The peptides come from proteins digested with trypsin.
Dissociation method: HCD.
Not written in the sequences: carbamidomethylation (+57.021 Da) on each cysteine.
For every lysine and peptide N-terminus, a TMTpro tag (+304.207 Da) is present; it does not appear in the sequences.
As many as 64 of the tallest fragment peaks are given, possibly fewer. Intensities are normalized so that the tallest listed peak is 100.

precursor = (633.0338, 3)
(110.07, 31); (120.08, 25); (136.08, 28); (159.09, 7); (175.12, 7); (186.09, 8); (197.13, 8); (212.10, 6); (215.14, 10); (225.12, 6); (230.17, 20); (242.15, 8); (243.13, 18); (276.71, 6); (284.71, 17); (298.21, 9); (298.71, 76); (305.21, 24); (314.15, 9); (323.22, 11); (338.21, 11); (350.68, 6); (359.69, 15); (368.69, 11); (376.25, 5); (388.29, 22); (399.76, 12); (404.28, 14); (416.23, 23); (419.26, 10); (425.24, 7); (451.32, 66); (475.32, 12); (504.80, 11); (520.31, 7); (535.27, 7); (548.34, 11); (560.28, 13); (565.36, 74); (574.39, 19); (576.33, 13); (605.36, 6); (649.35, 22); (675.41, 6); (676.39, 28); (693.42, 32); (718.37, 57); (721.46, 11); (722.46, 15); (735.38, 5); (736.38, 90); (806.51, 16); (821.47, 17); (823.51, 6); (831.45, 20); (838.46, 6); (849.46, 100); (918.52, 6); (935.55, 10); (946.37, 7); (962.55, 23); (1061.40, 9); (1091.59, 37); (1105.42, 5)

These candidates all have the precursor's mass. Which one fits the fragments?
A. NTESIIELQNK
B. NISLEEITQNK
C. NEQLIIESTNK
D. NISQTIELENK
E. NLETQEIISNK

A

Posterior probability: 0.99
Fragment annotation: 215.14 [int(IE-CO)]; 225.12 [int(IE-H2O)]; 242.15 [int(LQ)]; 243.13 [int(IE)]; 305.21 [intact tag]; 419.26 [b1]; 451.32 [y1]; 520.31 [b2]; 548.34 [y2-NH3]; 565.36 [y2]; 649.35 [b3]; 675.41 [y3-H2O]; 676.39 [y3-NH3]; 693.42 [y3]; 718.37 [b4-H2O]; 736.38 [b4]; 806.51 [y4]; 821.47 [a5]; 831.45 [b5-H2O]; 849.46 [b5]; 918.52 [y5-NH3]; 935.55 [y5]; 962.55 [b6]; 1091.59 [b7]